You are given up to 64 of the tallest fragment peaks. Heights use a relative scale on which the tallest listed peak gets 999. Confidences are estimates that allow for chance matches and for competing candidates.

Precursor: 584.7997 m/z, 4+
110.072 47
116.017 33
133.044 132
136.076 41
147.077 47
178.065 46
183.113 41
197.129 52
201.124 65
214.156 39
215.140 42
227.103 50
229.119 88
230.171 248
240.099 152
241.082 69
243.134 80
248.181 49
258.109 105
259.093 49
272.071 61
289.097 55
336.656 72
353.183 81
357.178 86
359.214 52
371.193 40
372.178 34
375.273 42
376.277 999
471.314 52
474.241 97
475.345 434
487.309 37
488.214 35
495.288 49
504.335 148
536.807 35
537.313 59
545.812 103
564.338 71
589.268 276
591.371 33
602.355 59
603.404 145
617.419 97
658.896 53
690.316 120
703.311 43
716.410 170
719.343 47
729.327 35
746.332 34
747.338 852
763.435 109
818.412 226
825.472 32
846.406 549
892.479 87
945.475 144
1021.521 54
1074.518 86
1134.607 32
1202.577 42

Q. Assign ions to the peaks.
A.
376.277: y1
475.345: y2
603.404: y3
763.435: y4
892.479: y5
1021.521: y6
1134.607: y7
359.214: b1
474.241: b2
589.268: b3
690.316: b4
747.338: b5
846.406: b6
945.475: b7
1074.518: b8
1202.577: b9
729.327: b5-H2O
719.343: a5
818.412: a6
201.124: int VQ[+0.9840]-CO
215.140: int LE-CO
229.119: int VQ[+0.9840]
241.082: int EE-H2O
243.134: int LE
258.109: int Q[+0.9840]Q
259.093: int EE
289.097: int C[+57.0215]Q
357.178: int VQ[+0.9840]Q
371.193: int Q[+0.9840]QL
372.178: int LEE
133.044: imm(C(cam))
230.171: whole tag

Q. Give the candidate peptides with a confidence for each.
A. {"[+229.1629]-EN[+0.9840]DTGVVQ[+0.9840]QLEEC[+57.0215]QVK[+229.1629]": "85%", "[+229.1629]-EN[+0.9840]DTGVVQQ[+0.9840]LEEC[+57.0215]QVK[+229.1629]": "15%"}
The peaks do not settle the modification site.

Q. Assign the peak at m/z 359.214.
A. The peak at m/z 359.214 is the ion b1, which here means the first residue (E), charge 1+.

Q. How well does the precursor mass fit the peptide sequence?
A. +3.3 ppm, based on a calculated m/z of 584.7978.